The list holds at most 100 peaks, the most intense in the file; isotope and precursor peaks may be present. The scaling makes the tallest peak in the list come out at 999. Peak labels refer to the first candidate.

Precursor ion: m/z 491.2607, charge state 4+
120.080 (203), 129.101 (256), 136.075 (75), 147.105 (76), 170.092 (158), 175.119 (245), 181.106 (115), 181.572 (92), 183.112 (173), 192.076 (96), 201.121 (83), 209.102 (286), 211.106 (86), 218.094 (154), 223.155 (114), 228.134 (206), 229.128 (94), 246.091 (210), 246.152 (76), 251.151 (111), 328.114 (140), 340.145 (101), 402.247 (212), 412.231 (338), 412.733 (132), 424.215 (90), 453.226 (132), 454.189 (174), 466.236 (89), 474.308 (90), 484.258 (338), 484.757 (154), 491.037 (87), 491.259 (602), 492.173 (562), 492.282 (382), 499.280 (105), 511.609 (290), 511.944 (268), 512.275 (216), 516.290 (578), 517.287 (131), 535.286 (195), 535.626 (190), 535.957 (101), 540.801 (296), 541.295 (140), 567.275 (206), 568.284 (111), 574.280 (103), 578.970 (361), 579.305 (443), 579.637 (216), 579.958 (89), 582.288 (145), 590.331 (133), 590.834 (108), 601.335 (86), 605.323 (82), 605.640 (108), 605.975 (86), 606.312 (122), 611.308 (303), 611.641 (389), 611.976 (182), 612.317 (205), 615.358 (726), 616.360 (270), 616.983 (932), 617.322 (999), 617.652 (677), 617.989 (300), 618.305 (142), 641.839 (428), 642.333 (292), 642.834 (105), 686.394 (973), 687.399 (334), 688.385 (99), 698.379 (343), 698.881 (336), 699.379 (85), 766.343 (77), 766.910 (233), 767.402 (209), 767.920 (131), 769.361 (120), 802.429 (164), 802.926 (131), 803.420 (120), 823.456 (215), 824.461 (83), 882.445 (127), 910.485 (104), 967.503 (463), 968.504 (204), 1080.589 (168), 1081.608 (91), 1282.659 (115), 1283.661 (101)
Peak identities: 175.119 is y1; 246.152 is y2; 402.247 is y4; 516.290 is y5; 615.358 is y6; 686.394 is y7; 823.456 is y8; 412.231 is y8^2+; 910.485 is y9; 967.503 is y10; 484.258 is y10^2+; 1080.589 is y11; 540.801 is y11^2+; 590.331 is y12^2+; 1282.659 is y13; 641.839 is y13^2+; 698.379 is y14^2+; 766.910 is y15^2+; 511.609 is y15^3+; 802.429 is y16^2+; 535.286 is y16^3+; 578.970 is y17^3+; 616.983 is y18^3+; 228.134 is b2; 567.275 is b5; 882.445 is b8; 229.128 is y2-NH3; 211.106 is b2-NH3; 766.343 is b7-NH3; 491.259 is p^4+; 209.102 is internal AH; 218.094 is internal NM-CO; 223.155 is internal HL-CO; 246.091 is internal NM; 251.151 is internal HL; 340.145 is internal MAH; 453.226 is internal MAHL; 454.189 is internal NMAH; 412.733 is y8^2+ M+1; 484.757 is y10^2+ M+1; 511.944 is y15^3+ M+1; 512.275 is y15^3+ M+2; 568.284 is b5 M+1; 579.305 is y17^3+ M+1; 579.637 is y17^3+ M+2; 590.834 is y12^2+ M+1; 616.360 is y6 M+1; 617.322 is y18^3+ M+1; 617.652 is y18^3+ M+2; 617.989 is y18^3+ M+3; 687.399 is y7 M+1; 698.881 is y14^2+ M+1; 699.379 is y14^2+ M+2; 802.926 is y16^2+ M+1; 803.420 is y16^2+ M+2; 824.461 is y8 M+1; 968.504 is y10 M+1; 1283.661 is y13 M+1
Best hit: INMAHLCVIGSHAVNGVAR
Reliability: very high, 99%
Lower-ranked matches: nothing close
Mods: none; Molecular formula: C83H140N28O23S2; Calculated monoisotopic mass: 1961.0088 Da; Mass error: +2.5 ppm; Matched intensity: 71%; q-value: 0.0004; Protein's organism: Homo sapiens; Measured neutral mass: 1961.014 Da

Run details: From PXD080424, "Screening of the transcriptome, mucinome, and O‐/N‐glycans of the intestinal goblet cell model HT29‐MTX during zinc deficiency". This sample is of Homo sapiens origin. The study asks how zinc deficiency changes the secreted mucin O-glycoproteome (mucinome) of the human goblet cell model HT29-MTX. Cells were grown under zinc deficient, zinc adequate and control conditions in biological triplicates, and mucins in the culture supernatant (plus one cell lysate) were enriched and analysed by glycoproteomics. Peptides were produced with trypsin as the protease. Tandem mass spectra were obtained on Orbitrap Eclipse by means of HCD fragmentation.